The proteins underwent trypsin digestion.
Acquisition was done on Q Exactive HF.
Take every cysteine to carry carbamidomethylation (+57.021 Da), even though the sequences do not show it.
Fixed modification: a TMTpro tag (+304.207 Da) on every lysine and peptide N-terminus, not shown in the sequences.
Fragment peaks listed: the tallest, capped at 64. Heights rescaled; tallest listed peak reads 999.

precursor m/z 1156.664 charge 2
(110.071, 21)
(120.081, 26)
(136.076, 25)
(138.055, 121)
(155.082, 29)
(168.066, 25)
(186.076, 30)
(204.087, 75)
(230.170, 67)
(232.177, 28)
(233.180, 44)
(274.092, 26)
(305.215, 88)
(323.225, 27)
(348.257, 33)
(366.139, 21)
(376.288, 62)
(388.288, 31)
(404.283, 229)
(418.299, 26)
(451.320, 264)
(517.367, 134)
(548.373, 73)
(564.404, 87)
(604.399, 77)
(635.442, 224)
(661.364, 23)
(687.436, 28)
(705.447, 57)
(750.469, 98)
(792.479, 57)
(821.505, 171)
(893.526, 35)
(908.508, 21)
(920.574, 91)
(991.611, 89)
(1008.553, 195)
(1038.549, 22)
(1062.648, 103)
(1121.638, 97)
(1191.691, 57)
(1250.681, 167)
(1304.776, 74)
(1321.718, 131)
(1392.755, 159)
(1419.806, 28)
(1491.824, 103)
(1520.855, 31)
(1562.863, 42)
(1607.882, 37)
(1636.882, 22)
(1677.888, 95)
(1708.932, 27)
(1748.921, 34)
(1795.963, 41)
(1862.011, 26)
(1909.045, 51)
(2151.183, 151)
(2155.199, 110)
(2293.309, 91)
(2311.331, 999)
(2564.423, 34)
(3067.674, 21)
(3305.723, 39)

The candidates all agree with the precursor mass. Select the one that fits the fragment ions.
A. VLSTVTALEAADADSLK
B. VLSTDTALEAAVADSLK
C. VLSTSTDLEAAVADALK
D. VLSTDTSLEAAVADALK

C, i.e. VLSTSTDLEAAVADALK. Count the b and y ions that match: 12 for A, 12 for B, 32 for C and 28 for D.

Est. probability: 0.99
Peak identities:
305.22: intact tag
376.29: a1
404.28: b1
451.32: y1
517.37: b2
564.40: y2
604.40: b3
635.44: y3
687.44: b4-H2O
705.45: b4
750.47: y4
792.48: b5
821.51: y5
893.53: b6
920.57: y6
991.61: y7
1008.55: b7
1062.65: y8
1121.64: b8
1191.69: y9
1250.68: b9
1304.78: y10
1321.72: b10
1392.76: b11
1419.81: y11
1491.82: b12
1520.86: y12
1562.86: b13
1607.88: y13
1677.89: b14
1708.93: y14
1748.92: b15
1795.96: y15
1862.01: b16
1909.05: y16